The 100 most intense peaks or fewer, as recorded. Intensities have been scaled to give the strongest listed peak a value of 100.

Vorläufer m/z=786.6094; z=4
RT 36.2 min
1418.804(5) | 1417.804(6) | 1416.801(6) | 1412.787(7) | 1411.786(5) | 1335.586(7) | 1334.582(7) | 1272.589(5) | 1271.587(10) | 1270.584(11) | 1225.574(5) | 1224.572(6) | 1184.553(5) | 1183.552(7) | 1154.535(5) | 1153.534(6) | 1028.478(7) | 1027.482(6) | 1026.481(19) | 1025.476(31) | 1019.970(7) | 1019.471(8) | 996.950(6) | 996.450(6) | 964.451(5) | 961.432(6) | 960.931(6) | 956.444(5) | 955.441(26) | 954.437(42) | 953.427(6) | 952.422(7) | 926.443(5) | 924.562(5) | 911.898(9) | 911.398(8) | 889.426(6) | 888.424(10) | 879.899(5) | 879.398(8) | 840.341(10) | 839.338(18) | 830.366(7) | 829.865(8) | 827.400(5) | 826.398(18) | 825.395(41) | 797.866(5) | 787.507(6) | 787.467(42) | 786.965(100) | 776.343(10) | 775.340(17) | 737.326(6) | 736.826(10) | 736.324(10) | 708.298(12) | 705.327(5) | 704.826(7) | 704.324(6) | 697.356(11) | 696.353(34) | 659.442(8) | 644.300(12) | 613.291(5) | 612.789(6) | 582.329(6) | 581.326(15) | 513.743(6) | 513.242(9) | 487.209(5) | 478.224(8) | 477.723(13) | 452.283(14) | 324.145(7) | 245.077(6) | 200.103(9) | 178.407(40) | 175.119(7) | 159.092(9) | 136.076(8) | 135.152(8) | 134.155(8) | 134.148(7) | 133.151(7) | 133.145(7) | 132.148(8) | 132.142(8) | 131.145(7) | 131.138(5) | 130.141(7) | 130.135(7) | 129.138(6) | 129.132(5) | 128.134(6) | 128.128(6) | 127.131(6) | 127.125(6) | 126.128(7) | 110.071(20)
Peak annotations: y1 +R = 175.119 | y6 = 708.298 | y7 +M = 839.338 | y8 +I = 952.422 | y12 = 1334.582 | y13 2+ +H = 736.324 | b1 +[TMTpro]-F = 452.283 | b2 +E = 581.326 | b3 +D = 696.353 | b4 +E = 825.395 | b5 +E = 954.437 | b6 +A = 1025.476 | b7 +Q = 1153.534 | b8 +A = 1224.572 | y6-CH4SO = 644.300 | y7-CH4SO = 775.340 | y8-CH4SO = 888.424 | y11-CH4SO = 1183.552 | y12-CH4SO = 1270.584 | y13-CH4SO 2+ = 704.324 | b15-NH3 2+ = 1019.471 | a5 = 926.443 | internal AQ = 200.103 | internal ED = 245.077 | internal WH = 324.145 | internal YWH = 487.209 | H immonium = 110.071 | Y immonium = 136.076 | W immonium = 159.092 | reporter ion = 126.128 | reporter ion = 127.125 | reporter ion = 127.131 | reporter ion = 128.128 | reporter ion = 128.134 | reporter ion = 129.132 | reporter ion = 129.138 | reporter ion = 130.135 | reporter ion = 130.141 | reporter ion = 131.138 | reporter ion = 131.145 | reporter ion = 132.142 | reporter ion = 132.148 | reporter ion = 133.145 | reporter ion = 133.151 | reporter ion = 134.148 | reporter ion = 134.155 | reporter ion = 135.152 | b2 iso1 = 582.329 | b3 iso1 = 697.356 | y13-CH4SO 2+ iso1 = 704.826 | y13-CH4SO 2+ iso2 = 705.327 | y13 2+ iso1 = 736.826 | y13 2+ iso2 = 737.326 | y7-CH4SO iso1 = 776.343 | b4 iso1 = 826.398 | b4 iso2 = 827.400 | y7 iso1 = 840.341 | y8-CH4SO iso1 = 889.426 | y8 iso1 = 953.427 | b5 iso1 = 955.441 | b5 iso2 = 956.444 | b15-NH3 2+ iso1 = 1019.970 | b6 iso1 = 1026.481 | b6 iso2 = 1027.482 | b6 iso3 = 1028.478 | b7 iso1 = 1154.535 | y11-CH4SO iso1 = 1184.553 | b8 iso1 = 1225.574 | y12-CH4SO iso1 = 1271.587 | y12-CH4SO iso2 = 1272.589 | y12 iso1 = 1335.586
Best hit: [TMTpro]-FEDEEAQAVYWHSSAHIMGEAM[Oxidation]ER, probability 99%
Monoisotopic mass: 3142.4085 Da; Protein: Threonine--tRNA ligase 1, cytoplasmic (TARS1, P26639); Measured neutral mass: 3142.408 Da; Order not shown by the fragments: V9-W11, S13-H16, G19-E23

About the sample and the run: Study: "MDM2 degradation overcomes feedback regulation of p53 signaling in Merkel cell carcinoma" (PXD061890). Species sampled: Homo sapiens. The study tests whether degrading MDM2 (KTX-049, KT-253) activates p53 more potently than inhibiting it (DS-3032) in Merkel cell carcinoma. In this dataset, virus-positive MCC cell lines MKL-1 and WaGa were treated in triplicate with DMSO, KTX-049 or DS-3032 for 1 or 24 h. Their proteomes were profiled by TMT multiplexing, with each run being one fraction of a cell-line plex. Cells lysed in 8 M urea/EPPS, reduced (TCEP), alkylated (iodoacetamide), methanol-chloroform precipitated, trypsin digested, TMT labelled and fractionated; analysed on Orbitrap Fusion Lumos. Protease: trypsin. Peptides were fragmented with HCD and the spectra were recorded on Orbitrap Fusion Lumos.